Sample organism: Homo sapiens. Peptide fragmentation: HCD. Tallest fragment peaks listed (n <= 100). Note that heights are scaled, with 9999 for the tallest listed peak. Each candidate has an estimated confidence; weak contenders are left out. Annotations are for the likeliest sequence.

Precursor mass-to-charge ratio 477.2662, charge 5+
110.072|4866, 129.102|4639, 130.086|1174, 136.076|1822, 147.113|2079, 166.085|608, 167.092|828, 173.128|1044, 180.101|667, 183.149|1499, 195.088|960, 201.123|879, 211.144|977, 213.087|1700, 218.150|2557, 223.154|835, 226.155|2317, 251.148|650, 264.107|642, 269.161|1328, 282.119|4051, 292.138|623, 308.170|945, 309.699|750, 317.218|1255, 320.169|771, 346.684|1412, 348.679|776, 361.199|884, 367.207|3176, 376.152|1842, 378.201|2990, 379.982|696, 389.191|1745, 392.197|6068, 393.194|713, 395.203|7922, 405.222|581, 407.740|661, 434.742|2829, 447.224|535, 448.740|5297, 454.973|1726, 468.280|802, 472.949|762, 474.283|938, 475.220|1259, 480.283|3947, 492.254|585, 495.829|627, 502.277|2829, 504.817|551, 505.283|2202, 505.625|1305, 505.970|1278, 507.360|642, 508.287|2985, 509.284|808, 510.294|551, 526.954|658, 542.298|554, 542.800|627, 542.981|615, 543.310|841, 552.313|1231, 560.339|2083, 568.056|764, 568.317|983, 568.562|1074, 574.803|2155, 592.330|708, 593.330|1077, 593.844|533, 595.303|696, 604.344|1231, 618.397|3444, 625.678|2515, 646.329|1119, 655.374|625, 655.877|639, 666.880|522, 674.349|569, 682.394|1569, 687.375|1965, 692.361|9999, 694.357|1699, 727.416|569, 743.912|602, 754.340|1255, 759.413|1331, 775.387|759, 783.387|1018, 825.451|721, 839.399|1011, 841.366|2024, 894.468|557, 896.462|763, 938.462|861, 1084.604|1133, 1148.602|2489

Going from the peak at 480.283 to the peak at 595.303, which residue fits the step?
Peak-to-peak difference 115.020; matches aspartate (D), residue mass 115.027.

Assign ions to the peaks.
* 147.113 = y1
* 218.150 = y2
* 317.218 = y3
* 480.283 = y4
* 595.303 = y5
* 692.361 = y6
* 346.684 = y6^2
* 839.399 = y7
* 938.462 = y8
* 1148.602 = y10
* 574.803 = y10^2
* 687.375 = y12^2
* 593.330 = y16^3
* 625.678 = y17^3
* 201.123 = b2
* 395.203 = b4
* 508.287 = b5
* 759.413 = b8
* 448.740 = b9^2
* 505.283 = b10^2
* 129.102 = y1-H2O
* 130.086 = y1-NH3
* 674.349 = y6-H2O
* 1084.604 = y10-CH4SO
* 173.128 = a2
* 367.207 = a4
* 167.092 = int GH-CO
* 183.149 = int IP-CO
* 195.088 = int GH
* 211.144 = int IP
* 213.087 = int PD
* 223.154 = int HI-CO
* 226.155 = int PK
* 251.148 = int HI
* 264.107 = int SGH-H2O
* 282.119 = int SGH
* 292.138 = int PGH
* 308.170 = int GHI
* 376.152 = int PDY
* 389.191 = int PPGH
* 405.222 = int GHIP
* 475.220 = int PDYV
* 502.277 = int PPGHI
* 682.394 = int PKPIVM[Oxidation]
* 110.072 = imm(H)
* 136.076 = imm(Y)

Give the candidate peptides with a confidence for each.
LSGHIPPGHIPKPIVM[Oxidation]PDYVAK (prob. 0.99)

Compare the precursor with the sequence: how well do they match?
The computed m/z is 477.2659; the error is therefore +0.7 ppm.

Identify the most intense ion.
m/z 692.361, ion y6, the last 6 residues (PDYVAK), charge 1+.

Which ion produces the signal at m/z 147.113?
The identity of the m/z 147.113 peak is y1: the last residue (K), charge 1+.